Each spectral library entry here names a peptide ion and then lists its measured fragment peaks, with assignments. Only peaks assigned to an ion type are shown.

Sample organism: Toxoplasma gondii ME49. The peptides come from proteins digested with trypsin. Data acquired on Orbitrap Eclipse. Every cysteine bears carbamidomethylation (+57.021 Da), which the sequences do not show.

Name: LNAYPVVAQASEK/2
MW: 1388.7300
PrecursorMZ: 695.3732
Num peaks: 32
129.10 2 y1-H2O
136.08 6 immonium Y
169.13 2 int PV-CO
186.09 2 int NA
197.13 3 int PV
200.14 2 a2
211.11 4 b2-NH3
228.13 34 b2
281.16 2 b3-H2O
282.14 2 b3-NH3
296.20 2 int PVV
299.17 43 b3
349.15 3 int NAY
363.19 2 y3
367.24 2 int PVVA
434.24 9 a4
462.24 2 b4
464.76 7 y9(2+)
495.29 3 int PVVAQ
544.27 1 y5-H2O
546.29 2 y10(2+)
562.28 4 y5
566.33 3 int PVVAQA
633.32 10 y6
732.39 10 y7
831.46 6 y8
910.50 2 y9-H2O
911.48 1 y9-NH3
928.51 100 y9
1091.57 11 y10
1162.61 11 y11
1276.66 1 y12
Estimated probability: 99%

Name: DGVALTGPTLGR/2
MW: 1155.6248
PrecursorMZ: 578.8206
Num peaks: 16
86.10 26 immonium L/I
88.04 5 a1
173.06 6 b2
175.12 17 y1
228.13 13 int GVA
244.13 9 a3
272.12 45 b3
343.16 27 b4
543.33 23 y5
600.35 39 y6
683.39 14 y7-H2O
701.40 100 y7
796.46 7 y8-H2O
814.48 47 y8
867.50 9 y9-H2O
885.52 71 y9
Estimated probability: 99%

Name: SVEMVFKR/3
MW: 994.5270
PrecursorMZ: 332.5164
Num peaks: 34
84.04 11 immonium E-H2O
84.08 16 immonium K-NH3
102.05 11 immonium E
104.05 10 immonium M
112.09 3 immonium R-NH3
120.08 32 immonium F
158.09 4 y1-NH3
159.11 100 a2
175.12 55 y1
187.11 7 b2
201.12 14 int VE-CO
203.12 10 int MV-CO
225.64 3 y3(2+)
229.12 7 int VE
231.12 3 int MV
233.10 22 int EM-CO
243.08 3 int EM-H2O
261.09 5 int EM
275.18 5 y4(2+)
276.17 7 int FK
286.19 11 y2-NH3
303.21 21 y2
316.15 2 b3
340.70 3 y5(2+)
342.15 2 int VEM-H2O
360.16 2 int VEM
396.22 8 y6-H2O(2+)
433.26 11 y3-NH3
450.28 65 y3
532.32 4 y4-NH3
549.35 53 y4
663.36 2 y5-NH3
680.39 21 y5
809.43 9 y6
Estimated probability: 99%

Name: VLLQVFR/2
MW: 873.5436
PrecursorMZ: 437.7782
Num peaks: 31
84.04 3 immonium Q-NH3
86.10 62 immonium L/I
101.07 4 immonium Q
112.09 1 immonium R-NH3
120.08 24 immonium F
158.09 4 y1-NH3
175.12 16 y1
185.16 51 a2
199.18 7 int LL-CO
200.14 2 int QV-CO
213.16 26 b2
219.15 2 int VF-CO
227.18 3 int LL
228.14 1 int QV
242.15 10 int LQ
247.14 2 int VF
305.16 9 y2-NH3
322.19 8 y2
326.24 3 b3
331.71 1 y5(2+)
341.22 4 int LQV
355.24 1 int LLQ
404.23 4 y3-NH3
421.26 19 y3
531.30 5 y4-H2O
532.29 10 y4-NH3
549.32 37 y4
645.37 3 y5-NH3
662.40 100 y5
758.46 1 y6-NH3
775.48 28 y6
Estimated probability: 99%